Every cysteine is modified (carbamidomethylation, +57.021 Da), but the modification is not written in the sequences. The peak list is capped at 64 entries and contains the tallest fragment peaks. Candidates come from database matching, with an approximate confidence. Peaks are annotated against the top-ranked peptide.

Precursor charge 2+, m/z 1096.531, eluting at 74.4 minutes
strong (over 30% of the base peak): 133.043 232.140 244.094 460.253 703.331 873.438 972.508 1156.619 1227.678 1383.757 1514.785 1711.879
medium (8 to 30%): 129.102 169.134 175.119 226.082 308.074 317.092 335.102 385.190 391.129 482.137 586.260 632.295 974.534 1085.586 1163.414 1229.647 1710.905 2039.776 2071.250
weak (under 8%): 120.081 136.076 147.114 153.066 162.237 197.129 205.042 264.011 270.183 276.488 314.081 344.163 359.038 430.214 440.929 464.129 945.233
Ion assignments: 1227.68: y13; 1383.76: y15; 873.44: y9; 460.25: y4; 1514.79: y16; 232.14: y2; 133.04: immonium C(cam); 972.51: y10; 1156.62: y12; 244.09: int AGD; 703.33: y7; 1710.91: y18; 335.10: b3; 169.13: int PV-CO; 1085.59: y11; 385.19: int PVMG; 317.09: b3-H2O; 308.07: int CM(+15.99); 175.12: y1; 632.30: y6; 482.14: b4; 197.13: int PV; 464.13: b4-H2O; 344.16: y3-NH3
Putative peptide: SSCM(+15.99)PVMGVAAIVGLAGDVEGR
Assignment confidence: near certain
Monoisotopic mass: 2191.0435 Da; Matched intensity: 75%; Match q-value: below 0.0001; From protein: Chemotaxis protein CheX (cheX, A0A0B7GUY3); Precursor neutral mass: 2191.047 Da

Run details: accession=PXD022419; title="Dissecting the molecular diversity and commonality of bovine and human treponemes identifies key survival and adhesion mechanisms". The sample: material: cell pellet. For digestion, trypsin was used. Spectra from Q Exactive.